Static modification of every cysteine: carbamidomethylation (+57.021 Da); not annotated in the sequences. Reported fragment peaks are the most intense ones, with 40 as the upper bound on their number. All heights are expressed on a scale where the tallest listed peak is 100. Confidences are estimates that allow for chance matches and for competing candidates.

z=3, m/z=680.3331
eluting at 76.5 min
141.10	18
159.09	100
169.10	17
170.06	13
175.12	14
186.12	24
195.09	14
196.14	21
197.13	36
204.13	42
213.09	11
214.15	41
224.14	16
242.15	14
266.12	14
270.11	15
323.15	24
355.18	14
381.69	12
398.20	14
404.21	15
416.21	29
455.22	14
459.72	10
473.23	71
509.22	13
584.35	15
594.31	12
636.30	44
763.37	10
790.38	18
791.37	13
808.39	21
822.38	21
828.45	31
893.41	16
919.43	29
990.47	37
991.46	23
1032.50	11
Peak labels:
ion	m/z
y2 +GK	204.13
y4 +PD	416.21
y5 +G	473.23
y6 +Y	636.30
y7 +W	822.38
y8 +A	893.41
y9 +P	990.47
b2 +QL	242.15
b6	808.39
y2-H2O	186.12
y4-H2O	398.20
y5-H2O	455.22
b2-H2O	224.14
b6-H2O	790.38
b6-NH3	791.37
b7-NH3	919.43
b7-H2O++	459.72
b8-NH3	1032.50
a2	214.15
int PA-CO	141.10
int PA	169.10
int GH	195.09
int PD	213.09
int HQ	266.12
int GPD	270.11
int GHQ	323.15
int PAW	355.18
int WGHQ	509.22
imm. W	159.09
Rank 1: QLWWGHQIPAWYGPDGK
Confidence: near certain
Not ruled out: -
Mods: none
Formula: C99H131N25O23
Calculated monoisotopic mass: 2037.9850 Da
Precursor mass error: -3.7 ppm
Share of listed intensity explained: 78%
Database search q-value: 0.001
Precursor neutral mass: 2037.977 Da

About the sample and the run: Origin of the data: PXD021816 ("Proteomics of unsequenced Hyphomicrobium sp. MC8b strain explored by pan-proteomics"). Taxon: Hyphomicrobium sp. MC8b. Recorded for this sample: strain: MC8b; material: cells; medium: mineral minimal medium; time: exponential phase; genome: PRJEB40967. Protease used: trypsin. MS instrument: Q Exactive HF.